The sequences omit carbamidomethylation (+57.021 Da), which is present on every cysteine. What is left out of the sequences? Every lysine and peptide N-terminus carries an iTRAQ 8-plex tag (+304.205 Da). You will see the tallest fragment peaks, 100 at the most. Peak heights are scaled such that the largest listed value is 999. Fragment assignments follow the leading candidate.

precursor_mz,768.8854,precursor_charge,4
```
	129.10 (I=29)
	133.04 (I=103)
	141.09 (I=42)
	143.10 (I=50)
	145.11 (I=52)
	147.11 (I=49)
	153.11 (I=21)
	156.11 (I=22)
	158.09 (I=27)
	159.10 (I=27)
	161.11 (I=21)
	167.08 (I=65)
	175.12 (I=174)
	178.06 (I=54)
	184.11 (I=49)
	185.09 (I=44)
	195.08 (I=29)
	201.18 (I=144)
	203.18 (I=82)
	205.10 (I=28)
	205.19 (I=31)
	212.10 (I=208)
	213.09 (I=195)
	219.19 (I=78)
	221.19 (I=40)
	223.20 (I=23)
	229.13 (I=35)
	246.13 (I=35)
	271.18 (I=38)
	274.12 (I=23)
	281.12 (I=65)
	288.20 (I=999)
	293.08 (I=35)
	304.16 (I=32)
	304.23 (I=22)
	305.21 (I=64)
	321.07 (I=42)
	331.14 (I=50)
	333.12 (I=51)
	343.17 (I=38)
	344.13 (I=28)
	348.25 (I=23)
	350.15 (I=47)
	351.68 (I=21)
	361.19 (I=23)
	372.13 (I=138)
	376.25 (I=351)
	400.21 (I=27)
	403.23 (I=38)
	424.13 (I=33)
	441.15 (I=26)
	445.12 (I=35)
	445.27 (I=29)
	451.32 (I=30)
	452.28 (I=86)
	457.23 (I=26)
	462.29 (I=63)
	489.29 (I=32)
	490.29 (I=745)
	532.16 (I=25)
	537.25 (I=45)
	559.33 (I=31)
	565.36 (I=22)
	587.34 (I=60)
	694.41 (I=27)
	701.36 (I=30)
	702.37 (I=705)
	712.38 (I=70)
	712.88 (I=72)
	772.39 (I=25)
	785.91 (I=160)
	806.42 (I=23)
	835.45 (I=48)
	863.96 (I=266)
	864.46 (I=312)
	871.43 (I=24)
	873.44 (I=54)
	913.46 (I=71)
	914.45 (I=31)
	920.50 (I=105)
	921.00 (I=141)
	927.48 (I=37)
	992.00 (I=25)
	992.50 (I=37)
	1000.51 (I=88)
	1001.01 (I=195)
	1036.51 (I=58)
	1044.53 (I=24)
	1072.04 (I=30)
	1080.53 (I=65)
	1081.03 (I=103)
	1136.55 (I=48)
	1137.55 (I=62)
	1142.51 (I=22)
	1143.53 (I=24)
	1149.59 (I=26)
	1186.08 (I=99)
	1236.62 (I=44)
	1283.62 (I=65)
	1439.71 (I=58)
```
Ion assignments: 175.12 y1, 288.20 y2, 403.23 y3, 559.33 y4, 712.38 y12++, 785.91 y13++, 835.45 y14++, 863.96 y15++, 920.50 y16++, 1000.51 y17++, 1080.53 y18++, 1137.55 y19++, 1186.08 y20++, 376.25 b1, 490.29 b2, 587.34 b3, 702.37 b4, 913.46 b6, 158.09 y1-NH3, 271.18 y2-NH3, 772.39 y6-NH3, 873.44 y7-NH3, 1036.51 y8-NH3, 1149.59 y9-NH3, 1236.62 y10-NH3, 992.00 y17-NH3++, 348.25 a1, 462.29 a2, 184.11 internal NP-CO, 185.09 internal PD-CO, 205.10 internal FG, 212.10 internal NP, 213.09 internal PD, 246.13 internal CL-CO, 274.12 internal CL, 293.08 internal CC-CO, 304.16 internal GVF, 321.07 internal CC, 331.14 internal CLG, 361.19 internal GVFG, 372.13 internal PNC, 532.16 internal PNCC, 133.04 immonium C(cam), 305.21 whole tag, 712.88 y12++ 13C, 864.46 y15++ 13C, 914.45 b6 13C, 921.00 y16++ 13C, 992.50 y17-NH3++ 13C, 1001.01 y17++ 13C, 1081.03 y18++ 13C
Suggested sequence: ANPDPNCCLGVFGLSLYTTERDLR, high, 99%
Modified residues: only the fixed ones
Formula: C125[13C]7H210N37[15N]O42S2
Precursor error: +0.4 ppm
Intensity explained: 77%
Bonds covered: 16 of 23
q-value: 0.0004
Neutral mass: 3071.512 Da

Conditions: The sample material stems from Rattus rattus. Rat INS-1E insulinoma cells were treated with palmitate or thapsigargin over a time course (0, 4, 16, 24 h) in biological duplicate, each set labelled with iTRAQ 8-plex. The study maps the beta-cell proteome response to lipotoxicity and ER stress. Conditions of this sample: material: INS-1E insulinoma cells; strain: INS-1E. Digestion protease: trypsin. For these measurements the instrument was LTQ Orbitrap Velos and fragmentation was done by HCD.